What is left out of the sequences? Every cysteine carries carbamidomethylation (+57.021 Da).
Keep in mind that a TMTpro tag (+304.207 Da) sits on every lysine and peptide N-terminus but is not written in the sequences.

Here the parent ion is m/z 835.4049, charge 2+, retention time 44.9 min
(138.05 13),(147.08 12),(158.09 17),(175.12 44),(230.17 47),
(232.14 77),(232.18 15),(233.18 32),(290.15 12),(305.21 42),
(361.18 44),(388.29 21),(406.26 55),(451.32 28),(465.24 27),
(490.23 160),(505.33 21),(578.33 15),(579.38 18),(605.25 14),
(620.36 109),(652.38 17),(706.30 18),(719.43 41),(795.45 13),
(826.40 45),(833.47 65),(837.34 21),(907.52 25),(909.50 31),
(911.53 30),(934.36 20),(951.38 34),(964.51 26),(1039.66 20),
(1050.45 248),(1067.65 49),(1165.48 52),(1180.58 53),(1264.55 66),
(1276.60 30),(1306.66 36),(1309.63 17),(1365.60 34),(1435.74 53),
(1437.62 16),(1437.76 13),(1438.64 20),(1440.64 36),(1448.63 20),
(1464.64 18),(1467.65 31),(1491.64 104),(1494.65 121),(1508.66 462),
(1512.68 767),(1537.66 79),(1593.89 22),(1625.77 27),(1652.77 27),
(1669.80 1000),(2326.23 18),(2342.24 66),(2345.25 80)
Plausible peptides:
#1 TVDVNMTDEEGR: high, 99%
Chemical formula: C61[13C]7H113N17[15N]2O27S
Monoisotopic mass: 1668.7950 Da
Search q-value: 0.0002
Protein match: Acyl-CoA-binding domain-containing protein 6 (Acbd6, Q5RJK8)
Species: Rattus norvegicus
Precursor neutral mass: 1668.795 Da
Ion assignments:
(138.05 13) (?),(147.08 12) (?),(158.09 17) (y1-NH3),(175.12 44) (y1),(230.17 47) (?),
(232.14 77) (y2),(232.18 15) (?),(233.18 32) (?),(290.15 12) (?),(305.21 42) (tag ion),
(361.18 44) (y3),(388.29 21) (?),(406.26 55) (b1),(451.32 28) (?),(465.24 27) (?),
(490.23 160) (y4),(505.33 21) (b2),(578.33 15) (?),(579.38 18) (?),(605.25 14) (y5),
(620.36 109) (b3),(652.38 17) (?),(706.30 18) (y6),(719.43 41) (b4),(795.45 13) (?),
(826.40 45) (prec-H2O²⁺),(833.47 65) (b5),(837.34 21) (y7),(907.52 25) (?),(909.50 31) (?),
(911.53 30) (?),(934.36 20) (y8-NH3),(951.38 34) (y8),(964.51 26) (b6),(1039.66 20) (?),
(1050.45 248) (y9),(1067.65 49) (?),(1165.48 52) (y10),(1180.58 53) (b8),(1264.55 66) (y11),
(1276.60 30) (?),(1306.66 36) (?),(1309.63 17) (b9),(1365.60 34) (?),(1435.74 53) (?),
(1437.62 16) (?),(1437.76 13) (?),(1438.64 20) (?),(1440.64 36) (?),(1448.63 20) (?),
(1464.64 18) (?),(1467.65 31) (?),(1491.64 104) (?),(1494.65 121) (?),(1508.66 462) (?),
(1512.68 767) (?),(1537.66 79) (?),(1593.89 22) (?),(1625.77 27) (?),(1652.77 27) (?),
(1669.80 1000) (prec),(2326.23 18) (?),(2342.24 66) (?),(2345.25 80) (?)
Probable second peptide in the scan: CIGKPGGSLDNSEQK (3+, m/z 834.80): y1 451.32, b2 578.33, y2 579.38, y4 795.45, y5 909.50, b4 1067.65, y11 1435.74, b10 1593.89

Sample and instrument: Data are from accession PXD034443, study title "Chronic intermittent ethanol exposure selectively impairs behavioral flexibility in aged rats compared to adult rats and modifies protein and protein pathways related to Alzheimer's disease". The biological source of the sample is Rattus norvegicus. Protease used: trypsin. Data acquired on Q Exactive HF.